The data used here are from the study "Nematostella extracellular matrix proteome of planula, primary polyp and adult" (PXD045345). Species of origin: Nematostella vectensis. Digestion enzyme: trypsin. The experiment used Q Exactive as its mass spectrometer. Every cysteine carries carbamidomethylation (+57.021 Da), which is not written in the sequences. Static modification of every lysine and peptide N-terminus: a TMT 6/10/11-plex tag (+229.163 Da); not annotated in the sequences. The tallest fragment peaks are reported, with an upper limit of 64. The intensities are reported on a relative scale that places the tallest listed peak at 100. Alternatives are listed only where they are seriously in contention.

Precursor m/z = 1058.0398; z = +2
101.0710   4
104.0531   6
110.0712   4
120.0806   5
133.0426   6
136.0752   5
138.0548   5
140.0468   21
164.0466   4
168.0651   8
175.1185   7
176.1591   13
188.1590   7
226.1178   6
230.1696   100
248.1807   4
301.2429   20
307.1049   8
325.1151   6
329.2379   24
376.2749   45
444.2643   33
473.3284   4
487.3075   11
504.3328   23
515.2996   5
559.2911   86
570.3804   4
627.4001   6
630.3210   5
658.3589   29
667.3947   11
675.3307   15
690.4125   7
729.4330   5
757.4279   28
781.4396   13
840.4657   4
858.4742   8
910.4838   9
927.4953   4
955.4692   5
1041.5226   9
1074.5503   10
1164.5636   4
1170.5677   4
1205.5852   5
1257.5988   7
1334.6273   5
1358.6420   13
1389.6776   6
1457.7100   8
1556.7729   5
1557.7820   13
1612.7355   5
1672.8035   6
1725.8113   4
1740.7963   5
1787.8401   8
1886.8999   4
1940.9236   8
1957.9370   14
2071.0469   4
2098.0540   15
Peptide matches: {"VDDVVTSEMENYQK": "secure"}
Chemical formula: C85[13C]8H149N19[15N]2O32S; Calculated mass: 2114.0607 Da; Matched intensity: 68%; Bonds covered: 13 of 13; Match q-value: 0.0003; Measured neutral mass: 2114.065 Da; Stretches of unproven order: none
Identified fragments:
* 376.2749 = y1 +K
* 504.3328 = y2 +Q
* 667.3947 = y3 +Y
* 781.4396 = y4 +N
* 910.4838 = y5 +E
* 1041.5226 = y6 +M
* 1170.5677 = y7 +E
* 1257.5988 = y8 +S
* 1358.6420 = y9 +T
* 1457.7100 = y10 +V
* 1556.7729 = y11 +V
* 329.2379 = b1 +V
* 444.2643 = b2 +D
* 559.2911 = b3 +D
* 658.3589 = b4 +V
* 757.4279 = b5 +V
* 858.4742 = b6 +T
* 1074.5503 = b8 +SE
* 1205.5852 = b9 +M
* 1334.6273 = b10 +E
* 487.3075 = y2-NH3
* 840.4657 = b6-H2O
* 927.4953 = b7-H2O
* 301.2429 = a1
* 729.4330 = a5
* 101.0710 = imm(Q)
* 104.0531 = imm(M)
* 136.0752 = imm(Y)
* 230.1696 = cleaved tag